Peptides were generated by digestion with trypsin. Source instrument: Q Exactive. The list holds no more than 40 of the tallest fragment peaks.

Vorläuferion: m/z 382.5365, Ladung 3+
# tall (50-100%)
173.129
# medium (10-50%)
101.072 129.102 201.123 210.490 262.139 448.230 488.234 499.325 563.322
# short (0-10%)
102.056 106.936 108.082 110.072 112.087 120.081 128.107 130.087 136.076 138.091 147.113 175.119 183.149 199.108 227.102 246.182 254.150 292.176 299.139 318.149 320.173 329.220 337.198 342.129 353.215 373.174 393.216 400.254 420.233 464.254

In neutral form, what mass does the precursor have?
1144.588 Da [(m/z − 1.00728) × 3].

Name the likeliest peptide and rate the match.
1. RYQPLPEDK - 99%

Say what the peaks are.
ion	m/z
imm. Q	101.072
imm. E	102.056
imm. R-NH3	112.087
y1-H2O	129.102
y1-NH3	130.087
imm. Y	136.076
y1	147.113
y2	262.139
a2	292.176
b2	320.173
internal PED	342.129
y3-H2O	373.174
a3	420.233
b3	448.230
y4	488.234

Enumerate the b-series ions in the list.
b2 and b3.

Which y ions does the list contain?
y1, y2 and y4.

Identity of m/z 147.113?
m/z: 147.113 | Ion: y1 | Description: the last residue (K), charge 1+

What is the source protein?
Uncharacterized oxidoreductase YuxG (yuxG, P40747), residues 233 to 241.